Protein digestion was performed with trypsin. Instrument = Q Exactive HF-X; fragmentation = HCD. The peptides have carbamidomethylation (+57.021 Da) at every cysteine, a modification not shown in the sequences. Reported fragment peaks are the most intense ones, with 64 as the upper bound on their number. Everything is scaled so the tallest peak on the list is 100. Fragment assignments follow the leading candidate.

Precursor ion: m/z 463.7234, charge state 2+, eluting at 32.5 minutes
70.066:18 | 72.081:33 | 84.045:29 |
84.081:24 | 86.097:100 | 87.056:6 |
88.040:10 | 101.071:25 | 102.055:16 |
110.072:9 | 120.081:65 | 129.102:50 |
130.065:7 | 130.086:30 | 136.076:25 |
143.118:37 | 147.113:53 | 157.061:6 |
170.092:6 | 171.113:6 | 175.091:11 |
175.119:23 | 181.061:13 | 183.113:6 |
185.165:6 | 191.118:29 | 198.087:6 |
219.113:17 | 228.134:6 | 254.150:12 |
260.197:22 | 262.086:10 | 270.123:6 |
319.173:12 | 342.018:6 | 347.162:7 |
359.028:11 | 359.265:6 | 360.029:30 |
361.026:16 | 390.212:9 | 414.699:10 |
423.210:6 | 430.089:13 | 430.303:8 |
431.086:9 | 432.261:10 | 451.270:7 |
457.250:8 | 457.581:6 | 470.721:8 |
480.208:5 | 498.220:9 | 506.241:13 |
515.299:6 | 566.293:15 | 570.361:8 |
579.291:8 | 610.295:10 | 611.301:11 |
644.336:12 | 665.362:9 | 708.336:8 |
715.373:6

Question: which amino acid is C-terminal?
R, arginine.

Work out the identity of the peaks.
y1+ at 175.119, y3+ at 319.173, y4+ at 432.261, y5+ at 579.291, y6+ at 708.336, b2+ at 219.113, y6-CH4SO+ at 644.336, y7-CH4SO+ at 715.373, a2+ at 191.118, immonium E-H2O at 84.045, immonium L/I at 86.097, immonium E at 102.055, immonium F at 120.081

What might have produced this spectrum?
FAEM(ox)LSGR
Probability correct: 0.99
Alternative assignments: none found